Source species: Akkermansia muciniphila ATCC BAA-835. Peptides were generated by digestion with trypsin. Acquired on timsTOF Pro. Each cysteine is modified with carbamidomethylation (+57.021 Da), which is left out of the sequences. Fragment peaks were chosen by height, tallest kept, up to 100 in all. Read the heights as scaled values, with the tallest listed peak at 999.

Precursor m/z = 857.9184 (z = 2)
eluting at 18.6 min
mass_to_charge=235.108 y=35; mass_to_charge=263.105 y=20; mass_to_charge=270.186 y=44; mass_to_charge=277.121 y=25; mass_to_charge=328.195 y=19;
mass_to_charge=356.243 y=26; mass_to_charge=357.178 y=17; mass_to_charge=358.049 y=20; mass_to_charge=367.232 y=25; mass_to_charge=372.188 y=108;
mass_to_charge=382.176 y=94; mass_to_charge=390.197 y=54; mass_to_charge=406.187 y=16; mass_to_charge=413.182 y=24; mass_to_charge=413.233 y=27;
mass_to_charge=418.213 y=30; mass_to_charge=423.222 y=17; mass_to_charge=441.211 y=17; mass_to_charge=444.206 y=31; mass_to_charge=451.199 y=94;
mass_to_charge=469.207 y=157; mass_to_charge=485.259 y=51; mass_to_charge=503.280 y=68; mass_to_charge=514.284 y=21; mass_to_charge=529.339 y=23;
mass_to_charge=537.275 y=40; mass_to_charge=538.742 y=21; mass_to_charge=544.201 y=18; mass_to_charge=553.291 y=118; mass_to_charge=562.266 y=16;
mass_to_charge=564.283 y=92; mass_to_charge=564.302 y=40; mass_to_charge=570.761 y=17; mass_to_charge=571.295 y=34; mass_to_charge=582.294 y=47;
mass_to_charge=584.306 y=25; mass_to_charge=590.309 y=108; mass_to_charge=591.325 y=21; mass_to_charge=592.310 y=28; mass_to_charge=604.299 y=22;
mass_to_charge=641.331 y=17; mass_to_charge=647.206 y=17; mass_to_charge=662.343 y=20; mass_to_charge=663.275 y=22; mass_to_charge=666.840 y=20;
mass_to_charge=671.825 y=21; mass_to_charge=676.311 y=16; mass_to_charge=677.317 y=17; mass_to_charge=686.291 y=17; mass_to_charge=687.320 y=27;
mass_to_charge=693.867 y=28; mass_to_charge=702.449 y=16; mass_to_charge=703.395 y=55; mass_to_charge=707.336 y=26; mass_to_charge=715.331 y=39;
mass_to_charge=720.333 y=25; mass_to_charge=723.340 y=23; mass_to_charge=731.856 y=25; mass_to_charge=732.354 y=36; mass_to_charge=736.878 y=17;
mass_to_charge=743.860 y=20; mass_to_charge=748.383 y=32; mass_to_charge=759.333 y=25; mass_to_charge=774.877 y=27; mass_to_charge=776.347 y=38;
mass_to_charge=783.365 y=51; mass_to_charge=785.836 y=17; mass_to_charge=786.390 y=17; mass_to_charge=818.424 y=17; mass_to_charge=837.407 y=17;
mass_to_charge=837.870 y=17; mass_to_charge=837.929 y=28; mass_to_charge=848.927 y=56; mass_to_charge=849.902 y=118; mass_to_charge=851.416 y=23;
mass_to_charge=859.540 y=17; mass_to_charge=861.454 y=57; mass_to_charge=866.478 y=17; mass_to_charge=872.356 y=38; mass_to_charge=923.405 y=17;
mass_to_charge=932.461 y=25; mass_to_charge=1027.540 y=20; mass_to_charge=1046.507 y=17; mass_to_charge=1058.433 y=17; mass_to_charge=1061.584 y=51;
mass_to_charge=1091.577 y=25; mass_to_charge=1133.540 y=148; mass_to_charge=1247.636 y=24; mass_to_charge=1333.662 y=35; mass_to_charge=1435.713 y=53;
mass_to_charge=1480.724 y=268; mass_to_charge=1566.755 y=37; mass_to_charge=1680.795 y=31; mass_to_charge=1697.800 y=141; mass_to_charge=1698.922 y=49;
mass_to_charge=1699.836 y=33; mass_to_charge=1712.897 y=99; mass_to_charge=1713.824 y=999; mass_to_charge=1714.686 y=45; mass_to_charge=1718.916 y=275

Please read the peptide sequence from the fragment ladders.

In neutral form, the 2+ precursor at m/z 857.9184 has a mass of 1713.822 Da.

In the y series, reading runs from the C-terminus and begins at water plus a proton (19.018):
y 390.197: +371.179 = a stretch of undetermined residues
y 503.280: +113.083 = L/I
y 590.309: +87.029 = S
y 703.395: +113.086 = L/I
y 818.424: +115.029 = D
y 932.461: +114.037 = N
y 1046.507: +114.046 = N
y 1133.540: +87.033 = S
y 1333.662: +200.122 = a gap that fits L/I + S, or T + V (order open)
y 1480.724: +147.062 = F
From the end of the y ladder to the whole peptide (MH+): 234.11 = a gap that fits A + Y, or F + S, or H + P (order open)

Here is the b series, read from the N-terminus and starting from a proton (1.007):
b2 235.108: +234.101 = a gap that fits A + Y, or F + S, or H + P (order open)
b3 382.176: +147.068 = F
b4 469.207: +87.031 = S
b5 582.294: +113.087 = L/I
b7 783.365: +201.071 = a gap that fits N + S (order open)

From these steps alone: {234.101}FSLSNNDLSL{371.179}. L stands for leucine or isoleucine, which have the same mass.

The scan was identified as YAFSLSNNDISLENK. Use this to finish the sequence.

234.101: YA, 234.100 by calculation
371.179: ENK, 371.180 by calculation
The peptide's calculated mass is 1713.821 Da.

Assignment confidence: near certain, 99%
Identified fragments: 390.197 y3, 503.280 y4, 590.309 y5, 703.395 y6, 818.424 y7, 932.461 y8, 1046.507 y9, 1133.540 y10, 1333.662 y12, 1480.724 y13, 235.108 b2, 382.176 b3, 469.207 b4, 582.294 b5, 783.365 b7, 372.188 y3-H2O, 731.856 y13-H2O(2+), 732.354 y13-NH3(2+), 451.199 b4-H2O, 564.283 b5-H2O, 441.211 a4, 357.178 internal LEN, 444.206 internal SLEN